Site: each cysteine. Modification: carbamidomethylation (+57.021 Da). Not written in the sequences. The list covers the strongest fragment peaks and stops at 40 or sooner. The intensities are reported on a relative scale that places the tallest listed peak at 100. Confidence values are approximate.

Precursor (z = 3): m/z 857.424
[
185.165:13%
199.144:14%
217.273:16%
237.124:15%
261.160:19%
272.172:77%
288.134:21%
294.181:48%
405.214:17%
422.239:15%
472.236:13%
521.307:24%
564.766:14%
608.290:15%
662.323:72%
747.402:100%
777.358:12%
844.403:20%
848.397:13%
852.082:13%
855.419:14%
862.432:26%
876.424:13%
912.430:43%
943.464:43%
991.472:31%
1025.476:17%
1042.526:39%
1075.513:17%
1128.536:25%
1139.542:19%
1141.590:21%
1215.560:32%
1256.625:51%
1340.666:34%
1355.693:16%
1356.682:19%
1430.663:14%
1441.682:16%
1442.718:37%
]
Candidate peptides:
#1 RTPEVTCVVVDVSHEDPEVQFK	0.99
Molecular formula: C111H176N30O38S
Share of listed intensity explained: 64%
Cleavages seen: 13 of 21
Taxon: Homo sapiens
Neutral mass: 2569.250 Da
Specificity: one end was not made by the enzyme
Order not shown by the fragments: R1-C7, P17-E18, F21-K22
Ion assignments:
199.144,int. VV
261.160,y4++
294.181,y2
405.214,y3-NH3
422.239,y3
472.236,b8++
521.307,y4
564.766,y9++
608.290,y10++
747.402,y6
844.403,b7
855.419,y15-NH3++
862.432,y7
912.430,b16++
943.464,b8
991.472,y8
1025.476,b18++
1042.526,b9
1128.536,y9
1141.590,b10
1215.560,y10
1256.625,b11
1355.693,b12
1442.718,b13

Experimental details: The specimen is from Homo sapiens. Cleavage enzyme: trypsin. MS/MS acquired on Q Exactive HF.